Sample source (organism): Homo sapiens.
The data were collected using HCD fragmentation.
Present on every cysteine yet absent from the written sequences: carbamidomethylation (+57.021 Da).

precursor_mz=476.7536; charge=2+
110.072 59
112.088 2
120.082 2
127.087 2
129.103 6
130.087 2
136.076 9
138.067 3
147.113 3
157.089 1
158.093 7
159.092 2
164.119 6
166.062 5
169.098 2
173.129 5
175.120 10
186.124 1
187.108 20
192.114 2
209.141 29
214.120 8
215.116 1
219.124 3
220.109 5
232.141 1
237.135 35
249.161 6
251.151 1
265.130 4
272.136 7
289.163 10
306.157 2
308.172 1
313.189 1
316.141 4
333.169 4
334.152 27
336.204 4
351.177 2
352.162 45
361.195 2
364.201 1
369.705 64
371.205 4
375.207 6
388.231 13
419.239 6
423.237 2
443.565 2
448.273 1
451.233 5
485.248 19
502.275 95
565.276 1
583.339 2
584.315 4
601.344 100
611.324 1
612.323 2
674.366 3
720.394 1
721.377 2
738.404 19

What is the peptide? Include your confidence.
DVHVNVGGR - almost certain

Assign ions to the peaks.
y1+ 175.120 | y2+ 232.141 | y3+ 289.163 | y4+ 388.231 | y5+ 502.275 | y6+ 601.344 | y7+ 738.404 | y7++ 369.705 | y8++ 419.239 | b3+ 352.162 | b4+ 451.233 | b5+ 565.276 | y1-NH3+ 158.093 | y2-NH3+ 215.116 | y3-NH3+ 272.136 | y4-NH3+ 371.205 | y5-NH3+ 485.248 | y6-NH3+ 584.315 | y7-NH3++ 361.195 | b3-H2O+ 334.152 | a2+ 187.108 | a4+ 423.237 | internal VN-CO 186.124 | internal VH-CO 209.141 | internal VN 214.120 | internal VH 237.135 | internal VNV 313.189 | internal VHV 336.204 | internal HVN 351.177 | immonium H 110.072 | immonium R-NH3 112.088